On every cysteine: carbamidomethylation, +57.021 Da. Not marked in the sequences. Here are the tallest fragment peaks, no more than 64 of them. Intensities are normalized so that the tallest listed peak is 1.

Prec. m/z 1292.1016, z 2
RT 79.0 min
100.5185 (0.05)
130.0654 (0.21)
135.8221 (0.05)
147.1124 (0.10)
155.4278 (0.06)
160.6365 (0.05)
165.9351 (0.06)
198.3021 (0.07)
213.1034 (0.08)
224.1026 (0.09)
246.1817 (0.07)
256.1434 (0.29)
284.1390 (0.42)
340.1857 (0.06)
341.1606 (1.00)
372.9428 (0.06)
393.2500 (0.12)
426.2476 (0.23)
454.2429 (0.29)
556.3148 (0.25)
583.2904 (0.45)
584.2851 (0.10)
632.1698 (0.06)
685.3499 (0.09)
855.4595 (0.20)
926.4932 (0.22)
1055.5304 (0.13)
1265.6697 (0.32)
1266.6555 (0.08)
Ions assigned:
  147.1124 y1
  246.1817 y2
  393.2500 y3
  556.3148 y4
  685.3499 y5
  855.4595 y7
  926.4932 y8
  1055.5304 y9
  1265.6697 y11
  284.1390 b2
  341.1606 b3
  454.2429 b4
  583.2904 b5
  256.1434 a2
  426.2476 a4
  340.1857 int(PLE)
Best hit: (+26.02)-AWGLEMNCDTNPLEAGLEYFVK [probable, 90%]
Modified residues: an acetaldehyde adduct on the N-terminus
Mass error: +2.5 ppm
Protein match: Dimethylglycine dehydrogenase, mitochondrial (DMGDH, Q9UI17)
Protein positions: 726-747
Neutral mass: 2582.189 Da
Order not fixed by the main ion series: A1-W2, M6-N11, P12-L13, G16-L17

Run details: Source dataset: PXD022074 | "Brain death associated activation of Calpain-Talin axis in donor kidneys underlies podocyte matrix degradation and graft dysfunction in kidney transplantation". The biological source of the sample is Homo sapiens. Recorded for this sample: run type: fraction series; material: kidney cortex biopsy, pooled; fraction: gel slice 08. Protein cleavage by trypsin. The instrument used was Q Exactive HF.